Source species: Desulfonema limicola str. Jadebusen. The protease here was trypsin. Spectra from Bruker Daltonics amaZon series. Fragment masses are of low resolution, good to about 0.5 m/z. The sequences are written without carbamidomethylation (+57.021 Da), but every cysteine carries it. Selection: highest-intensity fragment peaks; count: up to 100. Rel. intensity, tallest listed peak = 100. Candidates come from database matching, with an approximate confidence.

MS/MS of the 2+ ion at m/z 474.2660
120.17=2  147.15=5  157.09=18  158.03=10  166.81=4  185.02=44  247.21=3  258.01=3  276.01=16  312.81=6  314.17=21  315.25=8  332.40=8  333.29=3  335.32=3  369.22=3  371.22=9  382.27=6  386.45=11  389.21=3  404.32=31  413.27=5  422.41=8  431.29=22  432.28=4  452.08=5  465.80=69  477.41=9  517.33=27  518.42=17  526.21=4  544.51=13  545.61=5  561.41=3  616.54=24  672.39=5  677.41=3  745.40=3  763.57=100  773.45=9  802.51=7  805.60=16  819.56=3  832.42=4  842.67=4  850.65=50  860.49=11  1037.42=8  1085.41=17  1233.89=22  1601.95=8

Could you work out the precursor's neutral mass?
The m/z less the proton mass (1.00728), all multiplied by 2, is 946.517 Da.

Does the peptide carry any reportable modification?
No, none.

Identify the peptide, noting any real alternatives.
PSFVIQEK, 99%

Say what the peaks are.
* 763.57 = y6
* 850.65 = y7
* 185.02 = b2
* 404.32 = y3
* 517.33 = y4
* 616.54 = y5
* 431.29 = b4
* 314.17 = b3-H2O
* 157.09 = a2
* 276.01 = y2
* 544.51 = b5
* 386.45 = y3-H2O
* 773.45 = a7
* 332.40 = b3
* 382.27 = y6 2+
* 672.39 = b6
* 147.15 = y1
* 413.27 = b4-H2O
* 545.61 = b5 M+1
* 832.42 = y7-H2O
* 432.28 = b4 M+1
* 745.40 = y6-H2O
* 120.17 = imm(F)

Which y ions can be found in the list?
y1, y2, y3, y4, y5, y6 and y7.

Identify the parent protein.
Adenylylsulfate reductase, subunit beta (aprB, A0A975GFL4), residues 2 to 9.

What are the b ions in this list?
b2, b3, b4, b5 and b6.

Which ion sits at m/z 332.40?
m/z 332.40 is due to b3, that is, the first 3 residues (PSF), charge 1+.